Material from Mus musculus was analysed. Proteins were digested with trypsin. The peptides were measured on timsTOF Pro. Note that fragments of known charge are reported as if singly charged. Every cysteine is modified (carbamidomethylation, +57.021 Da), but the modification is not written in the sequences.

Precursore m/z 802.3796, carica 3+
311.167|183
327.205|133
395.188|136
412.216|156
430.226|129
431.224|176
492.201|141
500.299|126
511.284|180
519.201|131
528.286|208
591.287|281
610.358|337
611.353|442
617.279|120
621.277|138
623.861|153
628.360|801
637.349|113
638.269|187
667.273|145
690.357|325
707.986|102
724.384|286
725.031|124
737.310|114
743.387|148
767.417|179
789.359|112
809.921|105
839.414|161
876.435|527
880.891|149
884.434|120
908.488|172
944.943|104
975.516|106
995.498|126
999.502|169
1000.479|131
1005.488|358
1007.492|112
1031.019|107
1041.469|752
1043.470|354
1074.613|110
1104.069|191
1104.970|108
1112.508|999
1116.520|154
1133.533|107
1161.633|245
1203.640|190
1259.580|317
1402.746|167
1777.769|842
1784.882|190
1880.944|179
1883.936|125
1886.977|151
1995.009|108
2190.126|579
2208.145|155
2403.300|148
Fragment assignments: 1112.508 is y10 | 1777.769 is y16 | 628.360 is b6 | 1041.469 is y9 | 610.358 is b6-H2O | 1259.580 is y11 | 724.384 is y6 | 311.167 is b3-H2O | 511.284 is b5-H2O | 999.502 is b10 | 839.414 is y7 | 412.216 is b4-H2O | 880.891 is y16-NH3^2 | 621.277 is y11-H2O^2 | 519.201 is internal PGGCF | 430.226 is b4 | 637.349 is y5
Top candidate: QTVTVVPGGCFFASDDSFAMIR
Confidence: fairly confident, 90%
Mods: only the fixed ones; Molecular formula: C106H161N27O33S2; Precursor error: -0.9 ppm; Share of listed intensity explained: 41%; Backbone bonds with an ion: 9 of 21